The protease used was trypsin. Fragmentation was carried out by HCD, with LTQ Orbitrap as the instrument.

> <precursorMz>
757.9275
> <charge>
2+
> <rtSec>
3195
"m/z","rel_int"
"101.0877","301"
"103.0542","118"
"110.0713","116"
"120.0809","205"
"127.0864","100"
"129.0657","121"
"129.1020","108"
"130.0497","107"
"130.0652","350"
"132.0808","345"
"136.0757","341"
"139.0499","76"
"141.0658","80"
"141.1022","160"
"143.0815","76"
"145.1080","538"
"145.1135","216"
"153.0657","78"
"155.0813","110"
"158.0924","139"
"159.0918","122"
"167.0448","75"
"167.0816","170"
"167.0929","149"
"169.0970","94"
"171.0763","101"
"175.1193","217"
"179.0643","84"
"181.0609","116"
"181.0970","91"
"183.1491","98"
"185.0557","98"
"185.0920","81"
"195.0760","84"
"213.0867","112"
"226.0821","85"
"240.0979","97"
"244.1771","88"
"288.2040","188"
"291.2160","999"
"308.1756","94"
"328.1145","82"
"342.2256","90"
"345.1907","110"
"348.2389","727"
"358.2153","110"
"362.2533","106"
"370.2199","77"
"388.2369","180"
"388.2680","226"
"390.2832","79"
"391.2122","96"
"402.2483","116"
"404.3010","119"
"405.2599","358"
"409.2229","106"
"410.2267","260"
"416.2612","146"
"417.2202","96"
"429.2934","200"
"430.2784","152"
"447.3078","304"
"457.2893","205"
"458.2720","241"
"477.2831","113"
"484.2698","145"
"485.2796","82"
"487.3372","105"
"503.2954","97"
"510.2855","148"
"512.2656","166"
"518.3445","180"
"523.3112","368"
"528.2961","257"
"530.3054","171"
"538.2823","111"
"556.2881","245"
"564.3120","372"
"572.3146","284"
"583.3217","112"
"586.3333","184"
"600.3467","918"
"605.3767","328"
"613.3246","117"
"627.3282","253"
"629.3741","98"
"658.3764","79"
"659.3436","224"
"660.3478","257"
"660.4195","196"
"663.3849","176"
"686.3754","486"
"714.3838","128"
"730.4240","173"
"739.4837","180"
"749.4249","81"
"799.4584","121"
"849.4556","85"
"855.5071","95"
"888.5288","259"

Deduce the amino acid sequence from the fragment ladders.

The neutral mass is 1513.840 Da for the 2+ precursor at m/z 757.9275.

From the C-terminus, the y series, with water plus one proton (19.018) as its origin:
y1 291.2160: +272.1982 = K(+144.10)
y2 405.2599: +114.0439 = N
y3 518.3445: +113.0846 = L/I
y4 605.3767: +87.0322 = S
y ion 888.5288: +283.1521 = a stretch of undetermined residues
Beyond the last y ion, up to the whole peptide (MH+): 626.32 = a stretch of undetermined residues

b ions, from the N-terminus, starting at a proton (1.007):
b1 308.1756: +307.1683 = Y with the terminal +144.10
b2 409.2229: +101.0473 = T
b3 556.2881: +147.0652 = F
b4 627.3282: +71.0401 = A

The steps fix [iTRAQ4plex]-YTFA{283.1521}SLNK[iTRAQ4plex], where a mass stands for residues that they leave open. Each L may be isoleucine.

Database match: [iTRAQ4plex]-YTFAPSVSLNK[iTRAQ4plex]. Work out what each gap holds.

283.1521: PSV, 283.153 by calculation
The whole peptide comes to 1513.838 Da, against 1513.840 measured.

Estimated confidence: secure
Peaks accounted for:
291.2160 y1
405.2599 y2
518.3445 y3
605.3767 y4
888.5288 y7
308.1756 b1
409.2229 b2
556.2881 b3
627.3282 b4
388.2369 y2-NH3
391.2122 b2-H2O
538.2823 b3-H2O
528.2961 a3
120.0809 immonium F
136.0757 immonium Y